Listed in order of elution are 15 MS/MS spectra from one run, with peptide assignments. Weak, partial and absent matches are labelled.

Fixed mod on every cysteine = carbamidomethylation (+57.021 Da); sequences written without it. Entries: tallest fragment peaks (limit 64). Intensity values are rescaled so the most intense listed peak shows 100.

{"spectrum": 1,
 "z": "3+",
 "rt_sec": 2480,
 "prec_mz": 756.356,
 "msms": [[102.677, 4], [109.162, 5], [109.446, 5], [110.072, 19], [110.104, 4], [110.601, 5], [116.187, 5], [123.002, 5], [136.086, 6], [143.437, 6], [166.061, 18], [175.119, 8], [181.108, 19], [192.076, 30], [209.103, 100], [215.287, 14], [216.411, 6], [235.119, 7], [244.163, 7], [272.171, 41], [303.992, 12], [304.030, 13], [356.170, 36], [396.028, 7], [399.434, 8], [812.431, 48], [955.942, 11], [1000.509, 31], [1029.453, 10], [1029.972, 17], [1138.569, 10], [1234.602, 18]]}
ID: AHFATQDSSSPHSTPSNIEPR with an M+1 precursor
Match probability: 0.90
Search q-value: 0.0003
Matched peaks: 110.072 imm. H, 175.119 y_1, 181.108 a_2, 209.103 b_2, 235.119 internal-PH, 272.171 y_2, 356.170 b_3, 812.431 y_7, 955.942 y_18 2+, 1000.509 y_9, 1234.602 y_11

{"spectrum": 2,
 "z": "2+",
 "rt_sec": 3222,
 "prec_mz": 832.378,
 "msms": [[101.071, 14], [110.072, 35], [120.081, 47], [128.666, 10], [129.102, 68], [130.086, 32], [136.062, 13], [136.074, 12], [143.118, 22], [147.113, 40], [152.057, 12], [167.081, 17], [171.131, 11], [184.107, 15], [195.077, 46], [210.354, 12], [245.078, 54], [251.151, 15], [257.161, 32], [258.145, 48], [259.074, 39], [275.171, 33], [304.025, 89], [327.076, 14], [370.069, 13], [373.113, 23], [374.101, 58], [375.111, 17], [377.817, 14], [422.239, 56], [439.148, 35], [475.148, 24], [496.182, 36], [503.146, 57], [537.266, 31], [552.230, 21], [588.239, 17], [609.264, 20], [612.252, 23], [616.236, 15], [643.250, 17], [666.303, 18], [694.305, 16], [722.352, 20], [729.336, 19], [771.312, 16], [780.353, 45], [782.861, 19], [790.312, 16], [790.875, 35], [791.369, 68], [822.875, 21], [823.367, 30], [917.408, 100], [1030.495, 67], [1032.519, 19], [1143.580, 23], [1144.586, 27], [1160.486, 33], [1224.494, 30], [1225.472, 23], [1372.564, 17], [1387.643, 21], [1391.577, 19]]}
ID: QM(+15.99)DEILHNEDFQK with an M+1 precursor
Match probability: 0.99
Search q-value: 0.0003
Matched peaks: 101.071 a_1, 110.072 imm. H, 120.081 imm. F, 129.102 y_1-H2O, 130.086 y_1-NH3, 147.113 y_1, 245.078 internal-DE, 251.151 internal-LH, 257.161 y_2-H2O, 258.145 y_2-NH3, 259.074 b_2-NH3, 275.171 y_2, 373.113 b_3-H2O, 374.101 b_3-NH3, 422.239 y_3, 503.146 b_4-NH3, 537.266 y_4, 612.252 b_10-H2O 2+, 666.303 y_5, 780.353 y_6, 822.875 prec-H2O 2+, 823.367 prec-NH3 2+, 917.408 y_7, 1030.495 y_8, 1143.580 y_9, 1144.586 y_9 isotope, 1224.494 b_10-NH3, 1387.643 y_11

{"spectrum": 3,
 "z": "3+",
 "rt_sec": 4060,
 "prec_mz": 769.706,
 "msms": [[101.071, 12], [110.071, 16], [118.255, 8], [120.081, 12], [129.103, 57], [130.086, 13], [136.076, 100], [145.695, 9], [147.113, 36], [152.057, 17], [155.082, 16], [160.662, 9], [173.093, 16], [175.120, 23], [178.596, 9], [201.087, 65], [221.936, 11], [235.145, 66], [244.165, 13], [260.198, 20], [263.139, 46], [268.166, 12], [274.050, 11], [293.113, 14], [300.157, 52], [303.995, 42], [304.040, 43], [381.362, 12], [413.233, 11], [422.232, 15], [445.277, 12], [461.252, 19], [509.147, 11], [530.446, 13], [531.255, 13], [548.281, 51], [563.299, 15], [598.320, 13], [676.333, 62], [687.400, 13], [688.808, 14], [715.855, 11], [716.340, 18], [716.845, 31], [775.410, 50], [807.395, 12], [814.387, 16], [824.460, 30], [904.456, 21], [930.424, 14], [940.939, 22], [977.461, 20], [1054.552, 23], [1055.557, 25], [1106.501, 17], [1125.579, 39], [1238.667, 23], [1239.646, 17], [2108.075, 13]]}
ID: VYYPGLKSDSEYEVQSSQAR with an M+1 precursor
Match probability: 0.90
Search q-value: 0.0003
Matched peaks: 101.071 imm. Q, 136.076 imm. Y, 175.120 y_1, 235.145 a_2, 263.139 b_2, 268.166 internal-PGL, 461.252 y_4, 531.255 y_5-NH3, 548.281 y_5, 598.320 internal-PGLKSD, 676.333 y_6, 775.410 y_7, 904.456 y_8, 940.939 y_17 2+

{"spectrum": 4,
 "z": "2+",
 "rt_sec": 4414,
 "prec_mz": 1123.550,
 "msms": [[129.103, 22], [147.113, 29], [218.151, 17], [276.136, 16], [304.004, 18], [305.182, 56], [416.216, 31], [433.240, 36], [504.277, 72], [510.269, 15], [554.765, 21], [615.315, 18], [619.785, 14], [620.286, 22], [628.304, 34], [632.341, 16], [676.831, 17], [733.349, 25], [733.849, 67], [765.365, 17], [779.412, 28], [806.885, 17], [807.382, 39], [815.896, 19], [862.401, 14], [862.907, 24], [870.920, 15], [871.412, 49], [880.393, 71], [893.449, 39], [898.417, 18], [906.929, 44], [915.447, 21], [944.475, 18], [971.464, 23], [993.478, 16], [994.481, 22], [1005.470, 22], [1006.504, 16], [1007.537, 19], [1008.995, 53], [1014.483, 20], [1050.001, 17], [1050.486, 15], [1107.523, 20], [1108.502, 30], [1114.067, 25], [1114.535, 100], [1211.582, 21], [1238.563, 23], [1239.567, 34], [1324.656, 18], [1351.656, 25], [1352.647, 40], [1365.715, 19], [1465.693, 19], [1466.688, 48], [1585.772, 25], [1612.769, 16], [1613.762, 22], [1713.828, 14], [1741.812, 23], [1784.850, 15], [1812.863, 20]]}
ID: LDENRHDLNMLNFQAQSAK with an M+2 precursor
Match probability: 0.75
Not ruled out: LDENRHDLN(+0.98)MLNFQAQSAK with an M+1 precursor (confidence 0.20)
The extra dalton could be deamidation or an isotope peak.
Matched peaks (top candidate): 129.103 y_1-H2O, 147.113 y_1, 218.151 y_2, 305.182 y_3, 416.216 y_4-NH3, 433.240 y_4, 504.277 y_5, 615.315 y_6-NH3, 619.785 b_10 2+, 620.286 b_10 2+ isotope, 628.304 b_5, 632.341 y_6, 733.349 b_12 2+, 733.849 b_12 2+ isotope, 765.365 b_6, 779.412 y_7, 806.885 b_13 2+, 807.382 b_13 2+ isotope, 862.401 b_14-NH3 2+, 862.907 b_14-NH3 2+ isotope, 870.920 b_14 2+, 880.393 b_7, 893.449 y_8, 993.478 b_8, 994.481 b_8 isotope, 1005.470 b_17-NH3 2+, 1107.523 b_9, 1238.563 b_10, 1239.567 b_10 isotope, 1351.656 b_11, 1465.693 b_12, 1466.688 b_12 isotope, 1612.769 b_13, 1613.762 b_13 isotope

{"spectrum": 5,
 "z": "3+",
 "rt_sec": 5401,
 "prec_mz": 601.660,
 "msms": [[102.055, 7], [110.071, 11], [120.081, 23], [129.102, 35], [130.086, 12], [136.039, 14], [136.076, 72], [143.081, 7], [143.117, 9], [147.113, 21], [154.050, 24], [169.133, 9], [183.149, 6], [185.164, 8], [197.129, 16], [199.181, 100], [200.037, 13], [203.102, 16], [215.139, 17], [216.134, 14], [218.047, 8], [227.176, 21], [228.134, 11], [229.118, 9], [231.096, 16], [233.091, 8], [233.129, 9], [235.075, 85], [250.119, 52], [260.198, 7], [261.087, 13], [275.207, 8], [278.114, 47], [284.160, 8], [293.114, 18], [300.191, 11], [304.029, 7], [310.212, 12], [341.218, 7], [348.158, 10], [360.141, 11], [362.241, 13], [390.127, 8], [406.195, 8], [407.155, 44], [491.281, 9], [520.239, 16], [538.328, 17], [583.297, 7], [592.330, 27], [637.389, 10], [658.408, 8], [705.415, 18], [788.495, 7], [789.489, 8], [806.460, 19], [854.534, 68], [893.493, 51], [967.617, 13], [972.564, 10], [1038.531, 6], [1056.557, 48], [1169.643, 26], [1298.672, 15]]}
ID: LINYELYSTLTESKK with an M+1 precursor
Match probability: 0.99
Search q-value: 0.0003
Matched peaks: 102.055 imm. E, 129.102 y_1-H2O, 130.086 y_1-NH3, 136.076 imm. Y, 147.113 y_1, 199.181 a_2, 227.176 b_2, 275.207 y_2, 341.218 b_3, 362.241 y_3, 406.195 internal-YEL, 407.155 internal-NYE, 491.281 y_4, 520.239 internal-INYE, 592.330 y_5, 705.415 y_6, 806.460 y_7, 893.493 y_8, 1056.557 y_9, 1169.643 y_10, 1298.672 y_11

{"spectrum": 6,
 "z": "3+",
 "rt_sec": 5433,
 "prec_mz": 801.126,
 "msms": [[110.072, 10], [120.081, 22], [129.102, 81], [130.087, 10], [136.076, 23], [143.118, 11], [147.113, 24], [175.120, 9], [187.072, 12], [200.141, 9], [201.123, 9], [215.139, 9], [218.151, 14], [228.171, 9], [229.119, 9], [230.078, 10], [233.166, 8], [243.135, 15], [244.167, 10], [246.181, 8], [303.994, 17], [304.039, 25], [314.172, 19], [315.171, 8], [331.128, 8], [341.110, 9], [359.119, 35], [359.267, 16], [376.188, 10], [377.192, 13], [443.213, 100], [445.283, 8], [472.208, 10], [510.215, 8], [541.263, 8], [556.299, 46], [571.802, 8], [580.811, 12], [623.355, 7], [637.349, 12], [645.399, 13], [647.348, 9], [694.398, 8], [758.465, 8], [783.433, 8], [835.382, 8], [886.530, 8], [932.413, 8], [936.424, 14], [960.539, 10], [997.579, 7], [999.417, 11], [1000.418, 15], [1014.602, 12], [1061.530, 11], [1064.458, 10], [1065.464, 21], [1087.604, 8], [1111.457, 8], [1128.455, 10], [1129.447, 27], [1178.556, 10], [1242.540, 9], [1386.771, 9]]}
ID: VKEILSHHSELIQQISINLAK with an M+1 precursor
Match probability: 0.99
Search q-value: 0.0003
Matched peaks: 110.072 imm. H, 129.102 y_1-H2O, 130.087 y_1-NH3, 147.113 y_1, 200.141 y_2-H2O, 201.123 y_2-NH3, 218.151 y_2, 228.171 b_2, 445.283 y_4, 571.802 b_10-H2O 2+, 580.811 b_10 2+, 637.349 b_11 2+, 645.399 y_6, 758.465 y_7, 886.530 y_8, 997.579 y_9-NH3, 1014.602 y_9, 1386.771 b_12

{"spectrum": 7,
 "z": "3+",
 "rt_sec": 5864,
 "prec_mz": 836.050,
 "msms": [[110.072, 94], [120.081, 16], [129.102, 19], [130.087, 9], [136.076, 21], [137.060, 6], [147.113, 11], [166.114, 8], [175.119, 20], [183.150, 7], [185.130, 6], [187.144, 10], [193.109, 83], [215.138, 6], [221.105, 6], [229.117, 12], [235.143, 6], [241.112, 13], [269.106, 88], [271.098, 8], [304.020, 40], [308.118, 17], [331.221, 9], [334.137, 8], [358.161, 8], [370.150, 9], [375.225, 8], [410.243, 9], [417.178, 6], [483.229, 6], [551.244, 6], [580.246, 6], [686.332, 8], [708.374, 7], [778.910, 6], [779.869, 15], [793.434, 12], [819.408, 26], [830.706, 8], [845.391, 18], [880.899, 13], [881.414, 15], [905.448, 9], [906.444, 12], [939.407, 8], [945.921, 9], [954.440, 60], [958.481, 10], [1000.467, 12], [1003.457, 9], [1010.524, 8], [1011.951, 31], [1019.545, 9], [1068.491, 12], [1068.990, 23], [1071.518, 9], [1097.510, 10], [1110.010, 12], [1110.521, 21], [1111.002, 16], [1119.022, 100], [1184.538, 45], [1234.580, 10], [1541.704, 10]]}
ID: HMTIDFAMGSYYANSLNEERR with an M+1 precursor
Match probability: 0.99
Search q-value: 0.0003
Matched peaks: 110.072 imm. H, 120.081 imm. F, 136.076 imm. Y, 166.114 y_2 2+, 175.119 y_1, 187.144 internal-TI-CO, 215.138 internal-TI, 229.117 internal-ID, 241.112 a_2, 269.106 b_2, 331.221 y_2, 370.150 b_3, 580.246 b_5-H2O, 686.332 y_5-NH3, 779.869 y_13 2+, 845.391 y_14 2+, 880.899 y_15 2+, 945.921 y_16-NH3 2+, 954.440 y_16 2+, 1000.467 y_8-NH3, 1011.951 y_17 2+, 1068.491 y_18 2+, 1068.990 y_18 2+ isotope, 1071.518 y_9-NH3, 1110.010 y_19-H2O 2+, 1110.521 y_19-NH3 2+, 1119.022 y_19 2+, 1184.538 y_20 2+, 1234.580 y_10-NH3, 1541.704 y_13-NH3

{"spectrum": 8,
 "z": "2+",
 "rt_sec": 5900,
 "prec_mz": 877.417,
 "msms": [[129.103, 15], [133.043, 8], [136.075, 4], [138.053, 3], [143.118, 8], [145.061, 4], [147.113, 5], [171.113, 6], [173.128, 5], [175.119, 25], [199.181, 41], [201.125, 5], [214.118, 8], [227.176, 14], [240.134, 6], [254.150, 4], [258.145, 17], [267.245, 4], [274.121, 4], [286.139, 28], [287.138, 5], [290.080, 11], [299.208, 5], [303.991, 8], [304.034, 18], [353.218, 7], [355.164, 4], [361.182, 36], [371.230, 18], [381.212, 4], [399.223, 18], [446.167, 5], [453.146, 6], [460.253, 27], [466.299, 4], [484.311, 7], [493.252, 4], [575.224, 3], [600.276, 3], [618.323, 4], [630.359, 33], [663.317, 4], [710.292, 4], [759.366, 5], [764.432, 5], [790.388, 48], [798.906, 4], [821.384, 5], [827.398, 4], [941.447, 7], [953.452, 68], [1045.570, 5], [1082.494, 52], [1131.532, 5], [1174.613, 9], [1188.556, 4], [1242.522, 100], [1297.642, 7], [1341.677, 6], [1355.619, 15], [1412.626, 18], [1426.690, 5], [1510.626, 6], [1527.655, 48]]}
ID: ILN(+0.98)GICEYCGIVGER
Match probability: 0.90
Matched peaks: 133.043 imm. C(cam), 136.075 imm. Y, 143.118 internal-GI-CO, 171.113 internal-GI, 175.119 y_1, 199.181 a_2, 227.176 b_2, 274.121 internal-IC, 286.139 internal-LN(+0.98)G, 287.138 y_2-NH3, 290.080 internal-CE, 361.182 y_3, 371.230 a_4, 381.212 b_4-H2O, 399.223 b_4, 446.167 internal-N(+0.98)GIC, 453.146 internal-CEY, 460.253 y_4, 630.359 y_6, 790.388 y_7, 953.452 y_8, 1082.494 y_9, 1242.522 y_10, 1355.619 y_11, 1412.626 y_12, 1510.626 y_13-NH3, 1527.655 y_13

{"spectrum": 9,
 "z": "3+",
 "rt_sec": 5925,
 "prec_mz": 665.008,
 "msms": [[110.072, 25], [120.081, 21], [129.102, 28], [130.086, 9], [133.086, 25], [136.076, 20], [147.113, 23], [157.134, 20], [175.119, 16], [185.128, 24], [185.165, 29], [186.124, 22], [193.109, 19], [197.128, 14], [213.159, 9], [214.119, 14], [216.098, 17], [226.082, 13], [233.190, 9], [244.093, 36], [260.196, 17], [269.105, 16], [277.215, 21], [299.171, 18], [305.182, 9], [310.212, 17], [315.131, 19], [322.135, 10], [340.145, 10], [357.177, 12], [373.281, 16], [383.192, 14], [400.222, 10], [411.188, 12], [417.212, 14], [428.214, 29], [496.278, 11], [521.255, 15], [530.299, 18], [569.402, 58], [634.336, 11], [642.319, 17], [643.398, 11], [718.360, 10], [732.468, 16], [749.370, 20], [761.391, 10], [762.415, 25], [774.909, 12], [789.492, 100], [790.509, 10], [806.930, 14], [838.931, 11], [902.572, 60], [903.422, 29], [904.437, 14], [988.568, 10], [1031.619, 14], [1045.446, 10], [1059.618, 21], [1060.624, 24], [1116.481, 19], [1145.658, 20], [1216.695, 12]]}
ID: ERIENFNINIDISETGK with an M+1 precursor
Match probability: 0.90
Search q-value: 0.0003
Matched peaks: 120.081 imm. F, 129.102 y_1-H2O, 130.086 y_1-NH3, 147.113 y_1, 186.124 y_2-H2O, 305.182 y_3, 521.255 y_5, 634.336 y_6, 642.319 b_5, 749.370 y_7, 903.422 b_7

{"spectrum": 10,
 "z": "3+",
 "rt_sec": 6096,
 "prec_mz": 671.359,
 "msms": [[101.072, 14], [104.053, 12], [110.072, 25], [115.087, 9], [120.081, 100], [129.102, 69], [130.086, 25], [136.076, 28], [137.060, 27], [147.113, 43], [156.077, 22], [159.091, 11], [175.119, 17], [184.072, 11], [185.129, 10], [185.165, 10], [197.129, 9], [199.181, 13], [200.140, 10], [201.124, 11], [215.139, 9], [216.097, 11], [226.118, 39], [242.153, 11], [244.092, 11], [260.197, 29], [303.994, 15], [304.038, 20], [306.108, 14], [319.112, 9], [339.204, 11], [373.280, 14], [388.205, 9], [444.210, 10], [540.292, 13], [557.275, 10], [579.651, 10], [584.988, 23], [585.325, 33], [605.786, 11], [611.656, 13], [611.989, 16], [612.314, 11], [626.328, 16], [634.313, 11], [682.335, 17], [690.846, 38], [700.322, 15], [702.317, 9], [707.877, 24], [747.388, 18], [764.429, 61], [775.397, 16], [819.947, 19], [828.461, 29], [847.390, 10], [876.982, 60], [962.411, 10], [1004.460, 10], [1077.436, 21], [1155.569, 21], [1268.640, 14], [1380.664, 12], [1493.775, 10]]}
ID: GSNPQLNNLRDSVNELLK with an M+1 precursor
Match probability: 0.90
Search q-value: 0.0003
Matched peaks: 101.072 imm. Q, 129.102 y_1-H2O, 130.086 y_1-NH3, 147.113 y_1, 260.197 y_2, 339.204 internal-PQL, 373.280 y_3, 584.988 y_15 3+, 585.325 y_10-NH3 2+, 707.877 y_12 2+, 764.429 y_13 2+, 819.947 y_14-NH3 2+, 828.461 y_14 2+, 876.982 y_15 2+

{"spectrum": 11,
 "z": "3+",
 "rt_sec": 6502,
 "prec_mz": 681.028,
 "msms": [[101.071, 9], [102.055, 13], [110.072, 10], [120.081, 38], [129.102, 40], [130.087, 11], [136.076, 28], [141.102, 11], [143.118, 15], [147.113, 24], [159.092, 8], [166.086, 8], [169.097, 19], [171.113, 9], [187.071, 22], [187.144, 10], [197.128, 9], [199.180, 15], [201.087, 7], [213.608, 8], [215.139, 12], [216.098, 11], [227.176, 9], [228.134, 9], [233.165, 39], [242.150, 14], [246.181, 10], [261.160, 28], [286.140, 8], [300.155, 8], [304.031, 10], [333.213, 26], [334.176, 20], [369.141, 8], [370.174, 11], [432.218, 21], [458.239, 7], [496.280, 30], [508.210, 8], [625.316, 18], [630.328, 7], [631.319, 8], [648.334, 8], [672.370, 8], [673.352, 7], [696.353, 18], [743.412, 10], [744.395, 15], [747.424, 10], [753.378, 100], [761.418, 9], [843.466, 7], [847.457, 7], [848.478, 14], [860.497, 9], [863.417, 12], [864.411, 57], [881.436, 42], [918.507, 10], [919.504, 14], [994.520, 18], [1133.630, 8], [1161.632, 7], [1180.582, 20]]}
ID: IFINTTAVGEIQGAEYSVK with an M+1 precursor
Match probability: 0.99
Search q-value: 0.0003
Matched peaks: 101.071 imm. Q, 102.055 imm. E, 120.081 imm. F, 129.102 y_1-H2O, 130.087 y_1-NH3, 136.076 imm. Y, 143.118 internal-AV-CO, 147.113 y_1, 171.113 internal-AV, 187.071 internal-GE, 201.087 internal-AE, 216.098 internal-NT, 228.134 internal-IN, 233.165 a_2, 242.150 internal-IQ, 246.181 y_2, 261.160 b_2, 286.140 internal-VGE, 300.155 internal-GEI, 333.213 y_3, 432.218 y_8-H2O 2+, 496.280 y_4, 625.316 y_5, 631.319 y_12-H2O 2+, 672.370 b_6-H2O, 673.352 b_6-NH3, 696.353 y_6, 743.412 b_7-H2O, 744.395 b_7-NH3, 753.378 y_7, 761.418 b_7, 843.466 b_8-NH3, 863.417 y_8-H2O, 864.411 y_8-NH3, 881.436 y_8, 994.520 y_9, 1180.582 y_11

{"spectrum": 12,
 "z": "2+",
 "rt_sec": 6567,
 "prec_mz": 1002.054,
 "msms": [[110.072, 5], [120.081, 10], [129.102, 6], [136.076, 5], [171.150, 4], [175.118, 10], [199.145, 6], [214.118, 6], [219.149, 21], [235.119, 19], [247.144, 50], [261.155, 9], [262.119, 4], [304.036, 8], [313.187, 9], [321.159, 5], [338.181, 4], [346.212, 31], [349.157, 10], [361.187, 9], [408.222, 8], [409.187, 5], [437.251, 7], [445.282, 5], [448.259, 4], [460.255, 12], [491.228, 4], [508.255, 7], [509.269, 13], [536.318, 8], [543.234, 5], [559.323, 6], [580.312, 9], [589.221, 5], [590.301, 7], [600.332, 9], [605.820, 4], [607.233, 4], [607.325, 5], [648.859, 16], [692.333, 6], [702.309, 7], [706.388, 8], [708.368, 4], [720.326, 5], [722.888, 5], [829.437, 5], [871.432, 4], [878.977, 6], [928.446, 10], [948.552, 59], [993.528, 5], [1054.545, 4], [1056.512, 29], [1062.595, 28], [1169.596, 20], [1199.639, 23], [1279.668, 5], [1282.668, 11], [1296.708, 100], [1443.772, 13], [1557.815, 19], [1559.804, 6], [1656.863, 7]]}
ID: FVVVNFPHNPTTIVVYR with an M+1 precursor
Match probability: 0.99
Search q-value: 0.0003
Matched peaks: 110.072 imm. H, 120.081 imm. F, 136.076 imm. Y, 171.150 internal-VV-CO, 175.118 y_1, 199.145 internal-VV, 214.118 internal-VN, 219.149 a_2, 235.119 internal-PH, 247.144 b_2, 262.119 internal-NF, 313.187 internal-VVN, 321.159 y_2-NH3, 338.181 y_2, 346.212 b_3, 361.187 internal-VNF, 437.251 y_3, 445.282 b_4, 460.255 internal-VVNF, 536.318 y_4, 559.323 b_5, 600.332 y_10 2+, 648.859 y_11 2+, 706.388 b_6, 948.552 y_8, 1054.545 b_9, 1062.595 y_9, 1279.668 y_11-NH3, 1296.708 y_11, 1443.772 y_12, 1557.815 y_13

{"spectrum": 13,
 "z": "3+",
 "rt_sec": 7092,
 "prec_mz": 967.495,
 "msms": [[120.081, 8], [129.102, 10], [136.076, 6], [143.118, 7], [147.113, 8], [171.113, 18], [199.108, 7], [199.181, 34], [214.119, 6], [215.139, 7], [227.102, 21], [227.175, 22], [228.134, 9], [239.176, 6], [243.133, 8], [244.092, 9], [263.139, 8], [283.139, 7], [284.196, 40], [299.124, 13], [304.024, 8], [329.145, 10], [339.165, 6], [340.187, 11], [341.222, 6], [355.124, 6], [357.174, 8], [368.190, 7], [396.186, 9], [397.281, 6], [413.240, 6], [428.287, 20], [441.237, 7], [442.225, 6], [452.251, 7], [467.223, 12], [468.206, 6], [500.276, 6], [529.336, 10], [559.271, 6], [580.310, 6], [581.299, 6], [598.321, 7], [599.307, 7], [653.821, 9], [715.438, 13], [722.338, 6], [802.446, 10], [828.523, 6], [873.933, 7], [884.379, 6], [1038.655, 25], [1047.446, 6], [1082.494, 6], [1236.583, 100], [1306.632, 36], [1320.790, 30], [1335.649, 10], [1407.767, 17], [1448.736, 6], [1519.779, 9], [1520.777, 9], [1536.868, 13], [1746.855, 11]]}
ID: LLEDGALNVDLPEITPYEDHLEYLK with an M+1 precursor
Match probability: 0.90
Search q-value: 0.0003
Matched peaks: 129.102 y_1-H2O, 136.076 imm. Y, 147.113 y_1, 199.181 a_2, 227.175 b_2, 244.092 internal-DGA, 329.145 internal-NVD, 340.187 internal-LPE, 357.174 internal-DGAL, 441.237 internal-PEIT, 581.299 b_6-H2O, 599.307 b_6, 653.821 y_10 2+, 802.446 y_6, 873.933 y_14 2+, 1306.632 y_10, 1520.777 y_12, 1746.855 y_14

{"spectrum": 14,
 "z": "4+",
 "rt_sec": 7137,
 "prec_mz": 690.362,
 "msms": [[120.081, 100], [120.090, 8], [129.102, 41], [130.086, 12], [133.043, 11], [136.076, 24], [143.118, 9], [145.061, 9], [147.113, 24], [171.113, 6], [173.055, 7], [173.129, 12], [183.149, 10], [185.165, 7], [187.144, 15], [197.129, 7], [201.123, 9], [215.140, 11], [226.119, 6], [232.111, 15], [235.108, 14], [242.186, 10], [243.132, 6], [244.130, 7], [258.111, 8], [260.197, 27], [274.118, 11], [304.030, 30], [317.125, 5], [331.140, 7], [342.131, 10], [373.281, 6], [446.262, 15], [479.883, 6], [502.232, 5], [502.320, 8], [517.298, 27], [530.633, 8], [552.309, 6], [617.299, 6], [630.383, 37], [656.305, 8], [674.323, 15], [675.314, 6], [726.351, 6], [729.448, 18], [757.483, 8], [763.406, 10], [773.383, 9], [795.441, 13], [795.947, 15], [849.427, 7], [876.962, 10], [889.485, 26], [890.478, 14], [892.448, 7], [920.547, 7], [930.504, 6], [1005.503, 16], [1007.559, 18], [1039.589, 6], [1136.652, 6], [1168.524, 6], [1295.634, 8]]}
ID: N(+0.98)GFSLLDKEYPDELKSYAALEILK with an M+1 precursor
Match probability: 0.90
Matched peaks: 120.081 imm. F, 129.102 y_1-H2O, 130.086 y_1-NH3, 136.076 imm. Y, 145.061 a_2, 147.113 y_1, 173.055 b_2, 187.144 y_3 2+, 242.186 y_2-H2O, 260.197 y_2, 342.131 internal-PDE, 373.281 y_3, 502.232 b_5-H2O, 502.320 y_4, 530.633 y_14 3+, 757.483 y_7, 795.441 y_14 2+, 795.947 y_14 2+ isotope, 876.962 y_15 2+, 920.547 y_8, 1005.503 b_9, 1007.559 y_9

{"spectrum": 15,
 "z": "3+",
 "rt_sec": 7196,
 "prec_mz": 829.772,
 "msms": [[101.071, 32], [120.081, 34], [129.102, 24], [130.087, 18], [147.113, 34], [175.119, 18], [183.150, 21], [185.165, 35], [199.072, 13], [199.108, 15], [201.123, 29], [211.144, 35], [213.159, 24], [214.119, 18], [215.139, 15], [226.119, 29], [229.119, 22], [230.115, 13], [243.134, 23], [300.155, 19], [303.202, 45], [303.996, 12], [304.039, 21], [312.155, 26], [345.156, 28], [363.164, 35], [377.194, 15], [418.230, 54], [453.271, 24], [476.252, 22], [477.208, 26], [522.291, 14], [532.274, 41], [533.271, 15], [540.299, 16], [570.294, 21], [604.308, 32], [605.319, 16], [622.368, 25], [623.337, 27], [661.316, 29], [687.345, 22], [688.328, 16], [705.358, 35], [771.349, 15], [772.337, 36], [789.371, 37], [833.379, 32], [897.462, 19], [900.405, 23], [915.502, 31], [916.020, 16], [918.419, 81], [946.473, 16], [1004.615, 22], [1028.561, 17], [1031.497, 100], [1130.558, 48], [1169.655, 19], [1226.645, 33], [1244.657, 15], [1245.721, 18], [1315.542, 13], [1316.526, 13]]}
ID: FSQIQTPLLESLVIEQENN(+0.98)GVK
Match probability: 0.98
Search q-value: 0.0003
Matched peaks: 101.071 imm. Q, 120.081 imm. F, 129.102 y_1-H2O, 130.087 y_1-NH3, 147.113 y_1, 183.150 internal-PL-CO, 185.165 internal-LV-CO, 199.108 internal-TP, 201.123 internal-SL, 211.144 internal-PL, 213.159 internal-LV, 215.139 internal-LE-CO, 230.115 internal-QT, 243.134 internal-LE, 303.202 y_3, 345.156 b_3-H2O, 363.164 b_3, 418.230 y_4, 453.271 internal-PLLE, 476.252 b_4, 532.274 y_5, 540.299 internal-PLLES, 604.308 b_5, 661.316 y_6, 687.345 b_6-H2O, 688.328 b_6-NH3, 705.358 b_6, 771.349 y_7-H2O, 772.337 y_7-NH3, 789.371 y_7, 900.405 y_8-H2O, 915.502 b_8, 918.419 y_8, 1028.561 b_9, 1031.497 y_9, 1130.558 y_10, 1226.645 b_11-H2O, 1244.657 b_11

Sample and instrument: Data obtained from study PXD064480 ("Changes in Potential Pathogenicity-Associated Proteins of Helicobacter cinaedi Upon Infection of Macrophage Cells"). Organism of origin: Helicobacter cinaedi CCUG 18818 = ATCC BAA-847. Experimental condition: strain: ATCC BAA-847. Protein cleavage by trypsin. Instrument of acquisition: Q Exactive HF.